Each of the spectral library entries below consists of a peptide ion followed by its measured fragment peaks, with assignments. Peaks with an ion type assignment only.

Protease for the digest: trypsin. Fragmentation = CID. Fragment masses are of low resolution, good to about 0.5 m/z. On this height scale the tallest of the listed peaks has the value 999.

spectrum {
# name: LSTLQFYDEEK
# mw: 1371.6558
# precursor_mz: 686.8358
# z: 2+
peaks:
284.2=93 <b3-H2O>,
397.2=114 <b4-H2O>,
470.9=100 <y7-H2O²⁺>,
502.4=78 <y4-H2O>,
515.4=70 <a5>,
520.5=271 <y4>,
526.4=80 <b5-NH3>,
577.9=585 <y9-H2O²⁺>,
586.8=325 <y9²⁺>,
665.3=204 <y5-H2O>,
677.9=999 <p-H2O²⁺>,
830.4=545 <y6>,
831.4=126 <y6 13C>,
941.4=228 <y7-NH3>,
958.5=747 <y7>,
959.5=172 <y7 13C>,
1172.7=147 <y9>,
1173.7=76 <y9 13C>
}
Match probability: 99%

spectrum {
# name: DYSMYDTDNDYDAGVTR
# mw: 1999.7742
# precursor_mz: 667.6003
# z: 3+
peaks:
276.2=505 <y2>,
375.3=135 <y3>,
432.4=999 <y4>,
503.1=193 <y5>,
563.5=167 <y10²⁺>,
610.7=865 <b10²⁺>,
614.1=593 <y11²⁺>,
618.5=691 <y6>,
619.6=282 <y6 13C>,
692.2=339 <b11²⁺>,
741.0=190 <b12-H2O²⁺>,
749.6=325 <b12²⁺>,
752.9=230 <y13²⁺>,
775.1=250 <b6>,
776.5=292 <b13-H2O²⁺>,
781.6=235 <y7>,
782.4=127 <y7 13C>,
785.3=821 <b13²⁺>,
813.9=225 <b14²⁺>,
861.9=205 <y15²⁺>,
863.6=586 <b15²⁺>,
913.8=172 <b16²⁺>
}
Match probability: 99%

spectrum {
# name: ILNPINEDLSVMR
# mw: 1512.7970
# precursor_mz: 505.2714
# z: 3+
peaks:
246.9=120 <y4²⁺>,
306.3=427 <y2>,
341.3=264 <b3>,
405.4=765 <y3>,
455.4=118 <b8²⁺>,
482.3=172 <y8²⁺>,
492.4=999 <y4>,
493.5=422 <y4 13C>,
512.0=241 <b9²⁺>,
546.4=459 <b10-H2O²⁺>,
551.4=305 <b5>,
555.5=575 <b10²⁺>,
587.3=193 <y10²⁺ or y5-H2O>,
595.8=365 <b11-H2O²⁺>,
605.2=379 <y5 or b11²⁺>,
644.3=537 <y11²⁺>,
909.4=393 <b8>,
910.5=119 <b8 13C>,
963.7=95 <y8>
}
Match probability: 99%

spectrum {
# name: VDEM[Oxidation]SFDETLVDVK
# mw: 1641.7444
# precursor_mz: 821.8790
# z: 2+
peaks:
246.2=86 <y2>,
344.2=81 <b3>,
361.2=480 <y3>,
460.4=347 <y4>,
491.3=138 <b4>,
560.3=85 <b5-H2O>,
573.4=229 <y5>,
578.3=80 <b5>,
650.5=119 <y11²⁺>,
674.5=301 <y6>,
707.4=79 <b6-H2O>,
714.9=209 <y12²⁺>,
725.4=153 <b6>,
763.5=75 <y13-H2O²⁺>,
772.3=125 <y13²⁺>,
785.6=81 <y7-H2O>,
803.7=529 <y7>,
804.5=230 <y7 13C>,
840.5=89 <b7>,
900.7=63 <y8-H2O>,
918.6=912 <y8>,
919.6=114 <y8 13C>,
951.5=113 <b8-H2O>,
969.5=122 <b8>,
1052.5=62 <b9-H2O>,
1065.6=467 <y9>,
1066.6=126 <y9 13C>,
1070.3=103 <b9>,
1134.7=68 <y10-H2O>,
1152.6=999 <y10>,
1153.7=183 <y10 13C>,
1183.7=239 <b10>,
1184.6=65 <b10 13C>,
1264.6=343 <b11-H2O>,
1265.7=55 <b11-H2O 13C>,
1282.7=447 <b11>,
1283.7=135 <b11 13C>,
1299.8=197 <y11>,
1379.6=97 <b12-H2O>,
1397.7=294 <b12>,
1398.7=79 <b12 13C>,
1478.7=72 <b13-H2O>,
1496.6=185 <b13>
}
Match probability: 99%

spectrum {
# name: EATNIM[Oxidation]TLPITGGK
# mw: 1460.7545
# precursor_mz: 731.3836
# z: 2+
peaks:
362.2=141 <y4>,
398.2=64 <b4-H2O>,
511.3=154 <b5-H2O>,
529.3=103 <b5>,
572.4=999 <y6>,
573.4=142 <y6 13C>,
631.4=238 <y12²⁺>,
658.3=82 <b6-H2O>,
685.5=131 <y7>,
722.4=160 <p-H2O²⁺>,
786.6=231 <y8>,
872.6=149 <b8-H2O>,
890.5=195 <b8>,
891.6=75 <b8 13C>,
933.6=646 <y9>,
934.5=227 <y9 13C>,
1160.6=102 <y11>,
1161.7=62 <y11 13C>
}
Match probability: 99%